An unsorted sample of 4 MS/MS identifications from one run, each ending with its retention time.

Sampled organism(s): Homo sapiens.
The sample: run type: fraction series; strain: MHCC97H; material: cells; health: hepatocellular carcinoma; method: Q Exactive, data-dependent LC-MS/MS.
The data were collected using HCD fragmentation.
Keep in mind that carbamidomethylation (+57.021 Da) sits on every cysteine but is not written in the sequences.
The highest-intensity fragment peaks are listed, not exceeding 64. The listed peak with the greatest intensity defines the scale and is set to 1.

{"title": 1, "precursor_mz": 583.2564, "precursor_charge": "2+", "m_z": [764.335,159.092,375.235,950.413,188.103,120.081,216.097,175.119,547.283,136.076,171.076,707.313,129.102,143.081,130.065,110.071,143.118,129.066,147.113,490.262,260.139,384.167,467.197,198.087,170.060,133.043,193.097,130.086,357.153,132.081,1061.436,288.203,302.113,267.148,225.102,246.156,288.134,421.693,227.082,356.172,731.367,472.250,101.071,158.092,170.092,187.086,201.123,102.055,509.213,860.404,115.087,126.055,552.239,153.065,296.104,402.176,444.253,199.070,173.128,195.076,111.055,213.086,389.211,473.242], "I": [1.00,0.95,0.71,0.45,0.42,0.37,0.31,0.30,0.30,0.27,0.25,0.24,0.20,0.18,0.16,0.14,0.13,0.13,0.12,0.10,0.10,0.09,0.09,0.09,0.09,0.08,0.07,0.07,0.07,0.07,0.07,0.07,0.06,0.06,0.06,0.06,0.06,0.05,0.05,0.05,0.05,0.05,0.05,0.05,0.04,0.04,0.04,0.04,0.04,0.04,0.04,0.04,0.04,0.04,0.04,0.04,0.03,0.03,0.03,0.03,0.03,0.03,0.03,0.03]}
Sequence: NTWGCGN(deam)SLR
Match confidence: 99%
Marked peaks:
133.043,imm. C(cam)
158.092,y1-NH3
159.092,imm. W
173.128,internal SL-CO
175.119,y1
188.103,a2
198.087,b2-H2O
199.070,b2-NH3
201.123,internal SL
216.097,b2
260.139,internal TW-CO
288.134,internal TW
288.203,y2
375.235,y3
384.167,b3-H2O
402.176,b3
467.197,y8-NH3^2+
472.250,y4-H2O
490.262,y4
547.283,y5
707.313,y6
764.335,y7
950.413,y8
RT: 23.7 min

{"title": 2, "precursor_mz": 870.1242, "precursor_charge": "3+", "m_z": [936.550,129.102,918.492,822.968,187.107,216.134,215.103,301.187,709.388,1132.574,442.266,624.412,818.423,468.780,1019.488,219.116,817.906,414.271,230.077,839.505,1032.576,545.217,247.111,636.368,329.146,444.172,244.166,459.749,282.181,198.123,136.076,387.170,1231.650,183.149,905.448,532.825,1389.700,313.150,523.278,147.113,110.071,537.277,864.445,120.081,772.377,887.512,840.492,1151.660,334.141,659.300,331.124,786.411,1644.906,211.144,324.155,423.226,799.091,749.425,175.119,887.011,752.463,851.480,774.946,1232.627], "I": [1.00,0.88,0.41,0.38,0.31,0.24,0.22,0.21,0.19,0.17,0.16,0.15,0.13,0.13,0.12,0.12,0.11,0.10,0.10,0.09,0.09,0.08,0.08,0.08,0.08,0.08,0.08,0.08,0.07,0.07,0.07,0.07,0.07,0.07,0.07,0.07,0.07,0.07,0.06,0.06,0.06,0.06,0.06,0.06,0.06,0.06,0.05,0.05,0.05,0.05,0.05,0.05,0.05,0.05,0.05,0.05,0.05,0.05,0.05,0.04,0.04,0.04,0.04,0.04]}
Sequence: DVNDTGSFKPPEVASKPSGAPIIGPK
Match confidence: 99%
Marked peaks:
120.081,imm. F
129.102,y1-H2O
147.113,y1
183.149,internal PI-CO
187.107,a2
198.123,internal SK-H2O
211.144,internal PI
215.103,b2
216.134,internal SK
230.077,internal ND
244.166,y2
282.181,internal API
301.187,y3
313.150,internal PSGA
324.155,internal PPE
329.146,b3
331.124,internal NDT
414.271,y4
423.226,internal PPEV
444.172,b4
468.780,y10^2+
532.825,y11^2+
545.217,b5
624.412,y6
752.463,y8
822.968,y17^2+
839.505,y9
864.445,precursor-NH3^3+
887.011,y18^2+
887.512,y18^2+ iso1
936.550,y10
1032.576,y21^2+
RT: 32.6 min

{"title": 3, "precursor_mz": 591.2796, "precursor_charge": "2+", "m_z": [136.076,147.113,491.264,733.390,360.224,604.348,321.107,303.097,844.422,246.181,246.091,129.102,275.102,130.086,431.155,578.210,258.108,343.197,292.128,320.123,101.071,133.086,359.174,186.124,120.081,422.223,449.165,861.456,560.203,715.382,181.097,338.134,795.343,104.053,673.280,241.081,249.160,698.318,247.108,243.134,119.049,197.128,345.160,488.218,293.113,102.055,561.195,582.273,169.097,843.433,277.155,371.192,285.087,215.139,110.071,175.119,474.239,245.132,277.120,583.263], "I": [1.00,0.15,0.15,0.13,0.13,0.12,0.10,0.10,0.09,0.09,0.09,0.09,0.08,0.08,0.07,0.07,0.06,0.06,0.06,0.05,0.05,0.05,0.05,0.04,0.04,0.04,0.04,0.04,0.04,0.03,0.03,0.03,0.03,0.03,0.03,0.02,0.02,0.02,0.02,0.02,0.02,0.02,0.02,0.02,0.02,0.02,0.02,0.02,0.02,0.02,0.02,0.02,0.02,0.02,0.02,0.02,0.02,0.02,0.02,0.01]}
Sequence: (ac)-DYQELMNVK
Match confidence: 99%
Marked peaks:
101.071,imm. Q
102.055,imm. E
104.053,imm. M
129.102,y1-H2O
130.086,y1-NH3
136.076,imm. Y
147.113,y1
215.139,internal EL-CO
243.134,internal EL
245.132,internal LM
246.091,internal MN
246.181,y2
258.108,internal QE
292.128,internal YQ
293.113,a2
303.097,b2-H2O
321.107,b2
343.197,y3-NH3
345.160,internal MNV
359.174,internal LMN
360.224,y3
371.192,internal QEL
422.223,y7-H2O^2+
431.155,b3-H2O
449.165,b3
474.239,y4-NH3
488.218,internal ELMN
491.264,y4
560.203,b4-H2O
578.210,b4
582.273,precursor-H2O^2+
604.348,y5
673.280,b5-H2O
715.382,y6-H2O
733.390,y6
843.433,y7-H2O
844.422,y7-NH3
861.456,y7
RT: 37.1 min

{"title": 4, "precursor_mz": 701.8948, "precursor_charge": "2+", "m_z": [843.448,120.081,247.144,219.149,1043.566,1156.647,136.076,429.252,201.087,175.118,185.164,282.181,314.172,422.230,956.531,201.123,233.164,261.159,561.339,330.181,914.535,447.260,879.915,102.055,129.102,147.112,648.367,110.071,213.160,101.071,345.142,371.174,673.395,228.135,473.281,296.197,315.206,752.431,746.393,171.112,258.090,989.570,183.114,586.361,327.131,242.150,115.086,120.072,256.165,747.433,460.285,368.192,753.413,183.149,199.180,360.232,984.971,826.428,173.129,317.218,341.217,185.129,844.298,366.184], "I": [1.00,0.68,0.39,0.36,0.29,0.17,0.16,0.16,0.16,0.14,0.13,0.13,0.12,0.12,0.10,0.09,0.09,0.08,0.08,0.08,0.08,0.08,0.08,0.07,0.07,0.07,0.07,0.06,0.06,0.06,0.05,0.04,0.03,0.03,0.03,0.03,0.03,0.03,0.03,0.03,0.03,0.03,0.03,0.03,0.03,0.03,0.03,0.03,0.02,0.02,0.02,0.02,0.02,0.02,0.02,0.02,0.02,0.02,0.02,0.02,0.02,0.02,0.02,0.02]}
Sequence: VFLSLPCILNAR
Match confidence: 99%
Marked peaks:
120.081,imm. F
173.129,internal LS-CO
175.118,y1
183.114,internal LS-H2O
201.123,internal LS
219.149,a2
228.135,internal LN
233.164,internal FL-CO
247.144,b2
258.090,internal PC
261.159,internal FL
341.217,internal ILN
360.232,b3
371.174,internal LPC
422.230,y7^2+
429.252,b4-H2O
447.260,b4
473.281,y4
586.361,y5
746.393,y6
826.428,y7-NH3
843.448,y7
956.531,y8
1043.566,y9
1156.647,y10
RT: 44.0 min